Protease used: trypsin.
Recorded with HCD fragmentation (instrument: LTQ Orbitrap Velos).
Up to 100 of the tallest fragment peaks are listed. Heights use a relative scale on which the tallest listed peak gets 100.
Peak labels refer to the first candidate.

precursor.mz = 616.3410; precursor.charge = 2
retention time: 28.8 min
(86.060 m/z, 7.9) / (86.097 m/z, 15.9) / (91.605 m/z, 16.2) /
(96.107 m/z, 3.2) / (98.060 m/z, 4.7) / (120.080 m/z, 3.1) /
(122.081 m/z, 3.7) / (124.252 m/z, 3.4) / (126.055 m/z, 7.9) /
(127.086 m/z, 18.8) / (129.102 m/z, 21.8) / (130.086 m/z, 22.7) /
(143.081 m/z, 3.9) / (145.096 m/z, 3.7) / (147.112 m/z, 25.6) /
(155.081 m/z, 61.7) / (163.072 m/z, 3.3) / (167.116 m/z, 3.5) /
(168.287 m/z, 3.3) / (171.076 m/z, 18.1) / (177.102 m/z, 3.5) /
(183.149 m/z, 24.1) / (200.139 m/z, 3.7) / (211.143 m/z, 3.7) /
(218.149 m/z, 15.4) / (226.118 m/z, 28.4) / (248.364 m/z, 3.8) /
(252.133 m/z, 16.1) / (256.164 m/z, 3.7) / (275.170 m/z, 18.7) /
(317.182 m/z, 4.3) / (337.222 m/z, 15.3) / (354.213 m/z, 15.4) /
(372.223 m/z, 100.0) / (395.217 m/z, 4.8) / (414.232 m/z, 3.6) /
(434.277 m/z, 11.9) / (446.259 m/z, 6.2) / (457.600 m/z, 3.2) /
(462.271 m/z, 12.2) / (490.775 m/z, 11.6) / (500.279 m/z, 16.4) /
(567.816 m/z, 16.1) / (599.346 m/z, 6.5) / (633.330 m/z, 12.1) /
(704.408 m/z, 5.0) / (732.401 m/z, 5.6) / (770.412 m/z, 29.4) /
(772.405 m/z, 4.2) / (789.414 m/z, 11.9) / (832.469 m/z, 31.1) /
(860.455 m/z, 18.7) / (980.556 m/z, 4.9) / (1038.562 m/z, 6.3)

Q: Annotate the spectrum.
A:
ion	m/z
y1 +K	147.11
y2 +A	218.15
y3 +G	275.17
y4 +P	372.22
y6 +GA	500.28
y7 +V	599.35
y9 +GN	770.41
y11 +PI	980.56
y11^2	490.78
y13^2 +PG	567.82
b3 +PPG	252.13
b5 +PI	462.27
b7 +GN	633.33
b8 +V	732.40
b9 +G	789.41
b10 +A	860.46
y1-18	129.10
y1-17	130.09
y2-18	200.14
y4-18	354.21
b2-18	177.10
b9-17	772.41
a2	167.12
a5	434.28
a8	704.41
a10	832.47
PG-28 internal	127.09
PG internal	155.08
PI-28 internal	183.15
PI internal	211.14
GAP internal	226.12
L/I immonium	86.10

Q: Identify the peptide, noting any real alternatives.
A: PPGPIGNVGAPGAK, probability 98%